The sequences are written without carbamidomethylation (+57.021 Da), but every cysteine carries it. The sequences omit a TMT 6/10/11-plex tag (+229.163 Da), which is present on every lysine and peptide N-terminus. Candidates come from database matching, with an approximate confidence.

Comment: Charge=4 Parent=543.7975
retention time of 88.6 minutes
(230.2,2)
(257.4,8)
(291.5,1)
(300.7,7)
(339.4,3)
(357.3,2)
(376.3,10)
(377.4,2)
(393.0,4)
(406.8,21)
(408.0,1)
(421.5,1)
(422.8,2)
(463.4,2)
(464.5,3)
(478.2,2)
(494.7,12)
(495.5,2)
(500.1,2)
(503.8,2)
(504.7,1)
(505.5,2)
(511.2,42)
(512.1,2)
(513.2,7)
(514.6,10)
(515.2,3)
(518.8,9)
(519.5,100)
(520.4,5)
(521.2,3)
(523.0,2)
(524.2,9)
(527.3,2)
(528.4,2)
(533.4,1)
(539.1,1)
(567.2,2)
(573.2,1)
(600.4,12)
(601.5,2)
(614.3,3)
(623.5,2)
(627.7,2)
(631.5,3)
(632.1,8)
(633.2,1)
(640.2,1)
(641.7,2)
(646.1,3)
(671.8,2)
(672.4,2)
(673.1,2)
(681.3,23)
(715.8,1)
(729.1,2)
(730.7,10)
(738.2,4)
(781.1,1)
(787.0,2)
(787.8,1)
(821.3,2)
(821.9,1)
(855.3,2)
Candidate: QKS[+79.9663]FSEDVISHK (0.85); QKSFS[+79.9663]EDVISHK (0.10)
The doubt is over which residue is modified.
Chemical formula: C85[13C]12H158N20[15N]3O30P | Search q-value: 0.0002
Peak identities (best match):
300.7  y3(2+)
357.3  y4(2+)
376.3  y1
377.4  y1 13C
393.0  b3-H3PO4(2+)
406.8  y5(2+)
464.5  y6(2+)
513.2  y2
515.2  b4(2+)
519.5  parent-H3PO4(4+)
600.4  y3
601.5  y3 13C
632.1  b7-H3PO4(2+)
730.7  b8(2+)
738.2  b9-H3PO4(2+)

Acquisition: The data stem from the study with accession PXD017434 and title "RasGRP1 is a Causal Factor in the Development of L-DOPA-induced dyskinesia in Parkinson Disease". The sample material stems from Mus musculus. Sample details: material: striatum; treatment: L-DOPA; extract: phosphopeptide enrichment (Fe-NTA). The proteins underwent trypsin digestion. Acquisition: CID on Orbitrap Fusion. Fragments were measured at unit resolution, so match them within 0.5 m/z.